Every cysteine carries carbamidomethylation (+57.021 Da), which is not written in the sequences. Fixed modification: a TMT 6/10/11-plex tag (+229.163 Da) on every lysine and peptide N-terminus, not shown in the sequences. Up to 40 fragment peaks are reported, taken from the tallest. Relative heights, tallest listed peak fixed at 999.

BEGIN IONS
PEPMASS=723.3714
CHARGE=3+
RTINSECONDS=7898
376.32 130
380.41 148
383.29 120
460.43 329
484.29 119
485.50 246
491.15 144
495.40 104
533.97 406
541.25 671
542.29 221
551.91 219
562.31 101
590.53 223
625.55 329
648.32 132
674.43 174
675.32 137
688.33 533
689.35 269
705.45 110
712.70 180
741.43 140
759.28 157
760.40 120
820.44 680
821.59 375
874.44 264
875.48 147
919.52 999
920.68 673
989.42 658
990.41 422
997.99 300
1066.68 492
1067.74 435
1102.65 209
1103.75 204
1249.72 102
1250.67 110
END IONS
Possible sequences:
#1 LAAYGDVFIN[Deamidated]DAFGTAHR (confidence 0.95)
PTMs: deamidation on N10; Molecular formula: C96[13C]4H147N24[15N]O29; Theoretical neutral mass: 2167.0901 Da; Matched intensity: 82%; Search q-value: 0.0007; Protein: Phosphoglycerate kinase (PGK, A0SNX2); Precursor neutral mass: 2167.092 Da; Order taken from the database: L1-G5, A16-H17
Peak assignments: y3 383.29, y4 484.29, y5 541.25, y6 688.33, y7 759.28, y7^2 380.41, y8 874.44, y9 989.42, y9^2 495.40, y10 1102.65, y10^2 551.91, y11 1249.72, y11^2 625.55, b5 705.45, b6 820.44, b7 919.52, b7^2 460.43, b8 1066.68, b8^2 533.97, b9^2 590.53, b17^2 997.99, b4 or b10^2 648.32, y5 13C 542.29, y6 13C 689.35, b6 13C 821.59, y8 13C 875.48, b7 13C 920.68, y9 13C 990.41

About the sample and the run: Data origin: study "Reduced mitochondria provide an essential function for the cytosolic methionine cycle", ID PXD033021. Source species: Paratrimastix pyriformis. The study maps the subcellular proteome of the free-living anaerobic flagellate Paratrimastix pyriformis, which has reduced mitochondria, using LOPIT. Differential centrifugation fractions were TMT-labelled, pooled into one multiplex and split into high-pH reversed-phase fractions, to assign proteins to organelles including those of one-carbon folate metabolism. enzyme=trypsin. How were the spectra acquired? On Orbitrap Fusion, using CID. Fragments were measured at unit resolution, so match them within 0.5 m/z.